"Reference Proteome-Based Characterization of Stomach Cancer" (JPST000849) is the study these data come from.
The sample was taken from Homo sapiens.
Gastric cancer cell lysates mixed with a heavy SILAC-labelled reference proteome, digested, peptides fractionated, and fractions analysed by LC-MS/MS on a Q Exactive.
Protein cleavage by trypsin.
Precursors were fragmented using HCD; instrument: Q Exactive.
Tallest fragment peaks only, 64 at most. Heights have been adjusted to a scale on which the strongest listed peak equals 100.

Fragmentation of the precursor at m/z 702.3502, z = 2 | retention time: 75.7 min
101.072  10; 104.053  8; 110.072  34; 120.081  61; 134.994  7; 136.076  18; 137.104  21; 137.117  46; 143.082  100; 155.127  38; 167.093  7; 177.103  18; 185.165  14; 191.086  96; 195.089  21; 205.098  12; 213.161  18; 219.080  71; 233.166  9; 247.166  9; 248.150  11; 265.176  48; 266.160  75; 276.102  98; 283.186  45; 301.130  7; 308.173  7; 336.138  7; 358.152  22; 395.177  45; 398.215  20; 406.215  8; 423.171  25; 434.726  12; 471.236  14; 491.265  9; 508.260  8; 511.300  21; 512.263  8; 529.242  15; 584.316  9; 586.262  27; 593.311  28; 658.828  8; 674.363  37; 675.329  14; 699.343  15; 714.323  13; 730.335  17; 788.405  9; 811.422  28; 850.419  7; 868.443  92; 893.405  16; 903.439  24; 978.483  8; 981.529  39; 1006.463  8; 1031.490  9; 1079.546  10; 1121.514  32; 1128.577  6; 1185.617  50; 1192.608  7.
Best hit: SMGFIGHYLDQK[+8.0142] (prob. 99%)
Modifications: a heavy SILAC label on K12; Molecular formula: C57[13C]6H94N14[15N]2O18S; Error: +4.5 ppm; Cleavages seen: 11 of 11; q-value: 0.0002; Species: Homo sapiens; Neutral mass: 1402.686 Da; Order taken from the database: none
Peak identities:
101.072  10 (imm(Q)); 104.053  8 (imm(M)); 110.072  34 (imm(H)); 120.081  61 (imm(F)); 134.994  7 (?); 136.076  18 (imm(Y)); 137.104  21 (?); 137.117  46 (y1-H2O); 143.082  100 (?); 155.127  38 (y1); 167.093  7 (GH-CO internal); 177.103  18 (GF-CO internal); 185.165  14 (?); 191.086  96 (a2); 195.089  21 (GH internal); 205.098  12 (GF internal); 213.161  18 (?); 219.080  71 (b2); 233.166  9 (?); 247.166  9 (?); 248.150  11 (?); 265.176  48 (y2-H2O); 266.160  75 (y2-NH3); 276.102  98 (b3); 283.186  45 (y2); 301.130  7 (HY internal); 308.173  7 (IGH internal); 336.138  7 (MGF internal); 358.152  22 (GHY internal); 395.177  45 (a4); 398.215  20 (y3); 406.215  8 (y6(2+)); 423.171  25 (b4); 434.726  12 (y7(2+)); 471.236  14 (IGHY internal); 491.265  9 (y8(2+)); 508.260  8 (?); 511.300  21 (y4); 512.263  8 (?); 529.242  15 (HYLD internal); 584.316  9 (?); 586.262  27 (?); 593.311  28 (y10(2+)); 658.828  8 (y11(2+)); 674.363  37 (y5); 675.329  14 (?); 699.343  15 (?); 714.323  13 (?); 730.335  17 (b7); 788.405  9 (?); 811.422  28 (y6); 850.419  7 (?); 868.443  92 (y7); 893.405  16 (b8); 903.439  24 (?); 978.483  8 (?); 981.529  39 (y8); 1006.463  8 (?); 1031.490  9 (?); 1079.546  10 (?); 1121.514  32 (b10); 1128.577  6 (?); 1185.617  50 (y10); 1192.608  7 (?).